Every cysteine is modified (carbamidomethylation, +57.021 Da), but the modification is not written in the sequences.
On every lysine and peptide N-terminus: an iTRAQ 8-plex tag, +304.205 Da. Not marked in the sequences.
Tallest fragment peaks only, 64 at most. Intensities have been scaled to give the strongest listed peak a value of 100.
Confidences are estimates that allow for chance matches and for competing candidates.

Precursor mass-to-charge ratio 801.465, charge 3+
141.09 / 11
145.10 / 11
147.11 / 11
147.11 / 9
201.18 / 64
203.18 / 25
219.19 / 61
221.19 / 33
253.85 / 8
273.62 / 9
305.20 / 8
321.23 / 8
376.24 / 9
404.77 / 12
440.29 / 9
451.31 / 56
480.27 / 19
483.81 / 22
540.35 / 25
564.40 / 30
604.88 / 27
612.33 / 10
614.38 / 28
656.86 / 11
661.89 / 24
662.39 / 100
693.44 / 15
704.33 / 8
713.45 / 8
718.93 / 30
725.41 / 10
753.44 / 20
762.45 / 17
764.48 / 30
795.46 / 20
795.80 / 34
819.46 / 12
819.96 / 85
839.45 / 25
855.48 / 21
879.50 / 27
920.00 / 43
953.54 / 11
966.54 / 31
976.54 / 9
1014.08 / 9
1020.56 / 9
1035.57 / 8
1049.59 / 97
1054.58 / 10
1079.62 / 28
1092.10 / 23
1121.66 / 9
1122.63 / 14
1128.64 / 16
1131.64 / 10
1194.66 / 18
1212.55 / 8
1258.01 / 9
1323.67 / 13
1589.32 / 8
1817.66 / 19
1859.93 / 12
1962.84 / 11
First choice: AKASIEDLSDAELK
How sure: 0.99
Matched intensity: 52%
Bond coverage: 13 of 13
Order not shown by the fragments: none
What each peak is:
376.24: b1
404.77: b2++
440.29: b3++
451.31: y1
483.81: b4++
540.35: b5++
564.40: y2
604.88: b6++
662.39: b7++
693.44: y3
718.93: b8++
753.44: b9-H2O++
762.45: b9++
764.48: y4
795.46: prec-H2O+++
795.80: prec-NH3+++
819.96: b10++
855.48: b11++
879.50: y5
920.00: b12++
966.54: y6
976.54: b13++
1014.08: y13++
1079.62: y7
1194.66: y8
1323.67: y9

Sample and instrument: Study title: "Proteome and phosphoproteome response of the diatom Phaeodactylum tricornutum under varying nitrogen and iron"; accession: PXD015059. Origin (species): Phaeodactylum tricornutum. Experimental condition: material: cells; fraction: fraction 2. Analysis was carried out on LTQ Orbitrap Velos.